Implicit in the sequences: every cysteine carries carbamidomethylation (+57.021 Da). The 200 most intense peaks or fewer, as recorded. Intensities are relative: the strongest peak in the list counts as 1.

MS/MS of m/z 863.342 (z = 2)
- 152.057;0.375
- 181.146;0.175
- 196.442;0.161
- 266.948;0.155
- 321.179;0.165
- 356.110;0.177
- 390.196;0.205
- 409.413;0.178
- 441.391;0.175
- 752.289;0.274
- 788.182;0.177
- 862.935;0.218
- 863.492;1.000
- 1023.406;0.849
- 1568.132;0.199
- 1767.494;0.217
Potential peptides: {"EEDESIDGVSCDNEK": 0.60, "another sequence or form": 0.40}
Matched peaks: 356.110 is b3-H2O, 390.196 is y3, 752.289 is y6, 1023.406 is y9

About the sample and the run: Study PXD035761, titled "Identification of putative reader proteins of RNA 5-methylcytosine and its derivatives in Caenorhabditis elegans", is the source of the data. The sample originates from Caenorhabditis elegans. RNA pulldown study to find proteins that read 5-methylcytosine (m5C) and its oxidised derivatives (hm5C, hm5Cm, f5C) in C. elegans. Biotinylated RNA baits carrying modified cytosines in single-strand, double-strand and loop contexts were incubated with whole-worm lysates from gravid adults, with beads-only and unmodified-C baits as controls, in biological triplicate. Conditions of this sample: material: whole worm lysate, RNA bait pulldown; time: gravid adult; medium: NGM plates with E. coli HB101. Proteolysis was carried out with trypsin. The data come from Q Exactive. The peak lists were processed by MaxQuant, which moves fragments of known charge to their 1+ m/z.